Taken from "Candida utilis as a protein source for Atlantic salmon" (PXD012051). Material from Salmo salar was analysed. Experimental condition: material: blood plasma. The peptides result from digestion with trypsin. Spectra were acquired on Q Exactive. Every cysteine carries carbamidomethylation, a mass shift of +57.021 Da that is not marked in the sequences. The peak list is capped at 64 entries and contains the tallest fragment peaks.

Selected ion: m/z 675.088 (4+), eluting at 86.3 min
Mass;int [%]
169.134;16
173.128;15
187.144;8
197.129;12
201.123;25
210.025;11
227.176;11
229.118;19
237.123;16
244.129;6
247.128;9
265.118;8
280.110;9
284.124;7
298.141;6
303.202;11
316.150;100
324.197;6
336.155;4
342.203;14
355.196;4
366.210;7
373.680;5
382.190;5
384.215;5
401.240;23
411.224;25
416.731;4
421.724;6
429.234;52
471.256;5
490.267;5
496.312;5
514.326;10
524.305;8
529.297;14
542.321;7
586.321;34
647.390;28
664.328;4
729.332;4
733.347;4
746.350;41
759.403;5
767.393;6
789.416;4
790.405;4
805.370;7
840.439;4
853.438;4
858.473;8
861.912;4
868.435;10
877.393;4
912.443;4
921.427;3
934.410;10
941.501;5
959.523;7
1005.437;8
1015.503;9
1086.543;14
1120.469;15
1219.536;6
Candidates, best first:
1. VPVKEGTFTLFDKVDAGM[Oxidation]CGPEGVK - weak
2. VP[Oxidation]VKEGTFTLFDKVDAGMCGPEGVK - very weak
Too few site-determining ions to place the modification firmly.
From protein: Hemopexin (hpxa, A0A1S3PQV6); Residues: 387-411; Species: Salmo salar
Fragment matches (top candidate): 169.13 a2, 197.13 b2, 284.12 internal GPE, 303.20 y3, 373.68 y7^2+, 471.26 b9-H2O^2+, 490.27 internal FDKV, 529.30 y5, 586.32 y6, 729.33 y7-NH3, 746.35 y7, 858.47 b8, 941.50 b9-H2O, 959.52 b9